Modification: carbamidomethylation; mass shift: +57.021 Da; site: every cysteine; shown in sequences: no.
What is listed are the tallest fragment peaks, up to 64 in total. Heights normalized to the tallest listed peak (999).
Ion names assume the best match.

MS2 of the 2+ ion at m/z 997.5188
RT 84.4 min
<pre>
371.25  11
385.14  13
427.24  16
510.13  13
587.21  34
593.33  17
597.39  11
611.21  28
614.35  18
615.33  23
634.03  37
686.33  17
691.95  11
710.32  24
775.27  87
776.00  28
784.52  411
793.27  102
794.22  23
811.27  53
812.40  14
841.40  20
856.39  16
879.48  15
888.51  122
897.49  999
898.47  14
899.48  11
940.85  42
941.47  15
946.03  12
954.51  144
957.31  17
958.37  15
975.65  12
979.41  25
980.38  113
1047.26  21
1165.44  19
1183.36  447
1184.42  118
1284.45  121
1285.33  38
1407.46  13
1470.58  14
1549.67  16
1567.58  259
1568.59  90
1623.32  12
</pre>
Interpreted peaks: y5 at 587.21, y11 at 1183.36, y12 +T at 1284.45, y14 +PW at 1567.58, y14 2+ at 784.52, y16 2+ +PE at 897.49, y17 2+ +S at 940.85, b6 at 710.32, b7 +T at 811.27, y14-H2O 2+ at 775.27, y16-H2O 2+ at 888.51, b7-H2O at 793.27, b7-H2O M+1 at 794.22, b7 M+1 at 812.40, y11 M+1 at 1184.42, y12 M+1 at 1285.33, y14 M+1 at 1568.59
Plausible peptides:
  LSPEPWTPETGLVTDAFK(+6.02) (confidence 99%)
PTMs: a heavy SILAC label on K18; Elemental formula: C86[13C]6H138N20O29; Theoretical neutral mass: 1993.0140 Da; Share of listed intensity explained: 80%; Backbone bonds with an ion: 6 of 17; From protein: Long-chain-fatty-acid--CoA ligase 4 (Acsl4, Q9QUJ7); Protein positions: 673-690

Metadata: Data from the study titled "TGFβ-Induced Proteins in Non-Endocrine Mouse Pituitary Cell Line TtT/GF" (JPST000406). Sample source (organism): Mus musculus. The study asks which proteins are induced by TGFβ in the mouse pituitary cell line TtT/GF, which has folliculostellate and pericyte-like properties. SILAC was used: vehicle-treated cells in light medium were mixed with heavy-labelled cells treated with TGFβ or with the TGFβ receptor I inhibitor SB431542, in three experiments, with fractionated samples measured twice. Recorded for this sample: strain: TtT/GF; material: cultured cells; silac mix: vehicle (light) and SB431542 TGFβ receptor I inhibitor (heavy); fraction: fraction 2. Cleaved with trypsin. Instrument of acquisition: LTQ Orbitrap. Fragment m/z values are accurate only to about 0.5.